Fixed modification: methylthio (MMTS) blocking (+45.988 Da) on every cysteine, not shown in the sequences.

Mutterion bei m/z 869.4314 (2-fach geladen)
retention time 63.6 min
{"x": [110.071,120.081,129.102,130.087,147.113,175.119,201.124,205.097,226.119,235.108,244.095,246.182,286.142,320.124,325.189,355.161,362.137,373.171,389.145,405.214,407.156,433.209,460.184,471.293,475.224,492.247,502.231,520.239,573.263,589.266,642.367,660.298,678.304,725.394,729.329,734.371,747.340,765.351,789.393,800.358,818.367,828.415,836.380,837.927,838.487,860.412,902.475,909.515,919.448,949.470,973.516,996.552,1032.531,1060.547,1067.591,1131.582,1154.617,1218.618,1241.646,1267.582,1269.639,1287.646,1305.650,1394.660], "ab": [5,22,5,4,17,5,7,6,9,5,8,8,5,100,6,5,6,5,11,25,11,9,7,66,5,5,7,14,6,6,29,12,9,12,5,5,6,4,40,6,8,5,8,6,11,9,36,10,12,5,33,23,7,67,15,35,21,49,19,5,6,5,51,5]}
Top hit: FGDLSSASAIM[+15.9949]GNPQVK, probability 0.99
Mods: oxidation on M11 | Mass error: +4.5 ppm | Cleavages seen: 12 of 16 | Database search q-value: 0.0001 | Neutral mass: 1736.848 Da
Identified fragments:
immonium F: 120.081
y1-18: 129.102
y1-17: 130.087
y1: 147.113
LS internal: 201.124
b2: 205.097
PQ internal: 226.119
y2: 246.182
GDL internal: 286.142
b3: 320.124
PQV internal: 325.189
GDLS internal: 373.171
a4: 405.214
b4: 433.209
y4: 471.293
a5: 492.247
b5-18: 502.231
b5: 520.239
b6-18: 589.266
b7-18: 660.298
b7: 678.304
y7-64: 725.394
y7: 789.393
b9-18: 818.367
b9: 836.380
y8: 902.475
y9-64: 909.515
b10: 949.470
y9: 973.516
y10-64: 996.552
y10: 1060.547
y11-64: 1067.591
y11: 1131.582
y12-64: 1154.617
y12: 1218.618
y13-64: 1241.646
y13-18: 1287.646
y13: 1305.650

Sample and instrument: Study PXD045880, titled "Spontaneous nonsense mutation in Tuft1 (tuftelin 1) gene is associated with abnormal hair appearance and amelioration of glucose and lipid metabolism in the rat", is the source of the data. Taxon: Rattus norvegicus. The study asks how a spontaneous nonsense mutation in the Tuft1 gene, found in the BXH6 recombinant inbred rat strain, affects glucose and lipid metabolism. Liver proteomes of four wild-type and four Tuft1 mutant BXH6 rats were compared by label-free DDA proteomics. Sample conditions: strain: BXH6 recombinant inbred; material: liver; genotype: Tuft1 nonsense mutant. The digest was prepared with trypsin. Acquisition details: instrument Orbitrap Exploris 480, fragmentation HCD.